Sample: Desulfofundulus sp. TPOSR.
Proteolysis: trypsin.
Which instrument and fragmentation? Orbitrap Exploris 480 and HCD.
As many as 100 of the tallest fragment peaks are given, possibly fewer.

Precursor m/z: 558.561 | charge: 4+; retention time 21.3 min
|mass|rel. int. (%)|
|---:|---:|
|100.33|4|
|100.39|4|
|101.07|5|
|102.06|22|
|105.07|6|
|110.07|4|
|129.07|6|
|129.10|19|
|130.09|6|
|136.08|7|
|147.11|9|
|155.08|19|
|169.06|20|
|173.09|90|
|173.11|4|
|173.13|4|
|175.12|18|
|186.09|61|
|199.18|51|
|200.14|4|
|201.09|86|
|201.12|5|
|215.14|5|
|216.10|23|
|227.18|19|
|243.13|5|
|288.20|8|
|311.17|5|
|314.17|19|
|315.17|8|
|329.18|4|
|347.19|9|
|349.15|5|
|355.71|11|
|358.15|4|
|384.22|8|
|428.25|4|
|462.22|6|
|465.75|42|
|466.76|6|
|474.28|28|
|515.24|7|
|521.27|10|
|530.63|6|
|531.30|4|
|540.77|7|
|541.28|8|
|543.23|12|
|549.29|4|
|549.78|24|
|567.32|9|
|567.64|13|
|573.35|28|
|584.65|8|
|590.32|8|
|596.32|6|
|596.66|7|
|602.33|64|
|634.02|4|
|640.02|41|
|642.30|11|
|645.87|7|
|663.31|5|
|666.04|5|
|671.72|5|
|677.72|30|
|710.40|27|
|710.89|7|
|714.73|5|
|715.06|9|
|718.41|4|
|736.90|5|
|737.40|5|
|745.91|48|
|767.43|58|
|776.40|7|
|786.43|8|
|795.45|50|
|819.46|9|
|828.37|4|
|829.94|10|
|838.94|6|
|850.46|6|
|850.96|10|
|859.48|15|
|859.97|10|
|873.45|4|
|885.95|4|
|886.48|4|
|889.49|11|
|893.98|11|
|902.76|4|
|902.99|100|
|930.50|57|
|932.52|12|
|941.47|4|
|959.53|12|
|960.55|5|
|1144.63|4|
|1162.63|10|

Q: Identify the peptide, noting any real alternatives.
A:
- AELISQVAEKTELTKKDAEK - 98%

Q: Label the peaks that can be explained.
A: Q immonium (101.07) | E immonium (102.06) | y1-H2O (129.10) | y1-NH3 (130.09) | y1 (147.11) | a2 (173.09) | int. IS-CO (173.13) | int. LI-CO (199.18) | b2 (201.09) | int. IS (201.12) | int. LT (215.14) | int. SQ (216.10) | int. LI (227.18) | int. EL (243.13) | b3 (314.17) | int. SQV (315.17) | y3-H2O (329.18) | y3 (347.19) | int. ISQV (428.25) | y4 (462.22) | y14(3+) (530.63) | y9(2+) (531.30) | y5 (590.32) | y16(3+) (602.33) | y17(3+) (640.02) | y11(2+) (645.87) | y18(3+) (677.72) | y6 (718.41) | y13-H2O(2+) (736.90) | y13-NH3(2+) (737.40) | y13(2+) (745.91) | y14(2+) (795.45) | y7 (819.46) | y15-H2O(2+) (850.46) | y15-NH3(2+) (850.96) | y15(2+) (859.48) | y16-H2O(2+) (893.98) | y16(2+) (902.99) | y17(2+) (959.53) | y10-H2O (1144.63) | y10 (1162.63)
Looks chimeric with: GQYGHVWLR, charge 2, m/z 558.29; its peaks: y1 (175.12) | b2 (186.09) | y2 (288.20) | b3 (349.15) | y3 (474.28) | y4 (573.35) | b6 (642.30) | y6 (767.43) | y7 (930.50) | b8 (941.47)